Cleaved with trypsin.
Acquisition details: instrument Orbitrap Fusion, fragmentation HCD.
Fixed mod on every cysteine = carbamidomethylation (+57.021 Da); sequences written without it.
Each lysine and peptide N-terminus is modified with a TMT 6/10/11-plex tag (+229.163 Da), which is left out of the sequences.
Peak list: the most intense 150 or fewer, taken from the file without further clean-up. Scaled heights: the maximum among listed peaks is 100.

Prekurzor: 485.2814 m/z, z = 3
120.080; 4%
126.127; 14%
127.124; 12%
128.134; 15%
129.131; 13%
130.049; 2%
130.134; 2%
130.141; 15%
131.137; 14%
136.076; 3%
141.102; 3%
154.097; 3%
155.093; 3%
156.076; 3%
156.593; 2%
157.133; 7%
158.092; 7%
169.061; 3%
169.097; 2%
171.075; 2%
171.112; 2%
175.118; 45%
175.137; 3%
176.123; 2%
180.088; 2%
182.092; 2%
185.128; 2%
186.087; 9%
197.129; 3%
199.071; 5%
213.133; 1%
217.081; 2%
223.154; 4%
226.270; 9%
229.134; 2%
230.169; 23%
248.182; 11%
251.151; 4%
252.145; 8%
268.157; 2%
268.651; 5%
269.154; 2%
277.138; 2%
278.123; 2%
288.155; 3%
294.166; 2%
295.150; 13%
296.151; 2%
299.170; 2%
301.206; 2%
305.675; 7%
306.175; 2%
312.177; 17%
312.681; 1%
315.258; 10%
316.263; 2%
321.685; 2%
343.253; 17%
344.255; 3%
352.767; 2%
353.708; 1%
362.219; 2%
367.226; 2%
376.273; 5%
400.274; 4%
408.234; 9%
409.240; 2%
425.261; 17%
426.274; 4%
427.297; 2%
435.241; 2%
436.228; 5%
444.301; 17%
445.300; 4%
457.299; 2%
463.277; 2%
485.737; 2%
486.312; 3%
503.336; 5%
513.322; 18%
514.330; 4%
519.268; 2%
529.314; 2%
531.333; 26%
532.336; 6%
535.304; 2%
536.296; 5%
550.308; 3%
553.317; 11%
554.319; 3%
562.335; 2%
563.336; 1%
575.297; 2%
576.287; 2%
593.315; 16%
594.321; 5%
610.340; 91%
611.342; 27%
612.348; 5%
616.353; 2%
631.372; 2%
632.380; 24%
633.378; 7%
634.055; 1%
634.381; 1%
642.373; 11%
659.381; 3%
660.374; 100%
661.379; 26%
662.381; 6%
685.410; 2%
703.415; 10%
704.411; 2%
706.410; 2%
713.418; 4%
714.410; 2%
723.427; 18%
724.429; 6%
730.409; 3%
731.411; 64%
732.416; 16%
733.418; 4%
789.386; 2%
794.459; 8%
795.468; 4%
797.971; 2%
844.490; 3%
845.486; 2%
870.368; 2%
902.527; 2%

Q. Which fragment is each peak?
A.
660.374,b4
610.340,y5
731.411,b5
175.118,y1
611.342,y5 iso1
531.333,b3
661.379,b4 iso1
632.380,a4
230.169,tag ion
723.427,y6
513.322,b3-H2O
343.253,b1
425.261,y3
312.177,y2
444.301,b2
732.416,b5 iso1
593.315,y5-NH3
130.141,reporter ion
128.134,reporter ion
131.137,reporter ion
126.127,reporter ion
129.131,reporter ion
295.150,y2-NH3
127.124,reporter ion
553.317,y4
315.258,a1
703.415,a5
408.234,y3-NH3
186.087,int(GQ)
794.459,y7
158.092,y1-NH3
157.133,int(AI-CO)
633.378,a4 iso1
305.675,y5++
724.429,y6 iso1
662.381,b4 iso2
532.336,b3 iso1
436.228,int(GQLH)
268.651,y4-NH3++
199.071,int(SE-H2O)
536.296,y4-NH3
503.336,a3
594.321,y5-NH3 iso1
612.348,y5 iso2
733.418,b5 iso2
795.468,y7 iso1
251.151,int(LH)
445.300,b2 iso1
223.154,int(LH-CO)
514.330,b3-H2O iso1
344.255,b1 iso1
554.319,y4 iso1
844.490,b6
185.128,int(AI)
294.166,y2-H2O
306.175,y5++ iso1
176.123,y1 iso1
845.486,b6 iso1
156.593,y2++
299.170,int(IGQ)
217.081,int(SE)
296.151,y2-NH3 iso1
409.240,y3-NH3 iso1
362.219,y6++
316.263,a1 iso1
130.134,reporter ion
171.112,int(IG)
269.154,y4-NH3++ iso1
634.381,a4 iso2
213.133,y3++

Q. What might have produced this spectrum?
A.
1. ITSEAIGQLHR (high, 99%)

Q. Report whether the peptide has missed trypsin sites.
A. No.

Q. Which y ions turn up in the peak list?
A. y1, y2, y3, y4, y5, y6 and y7.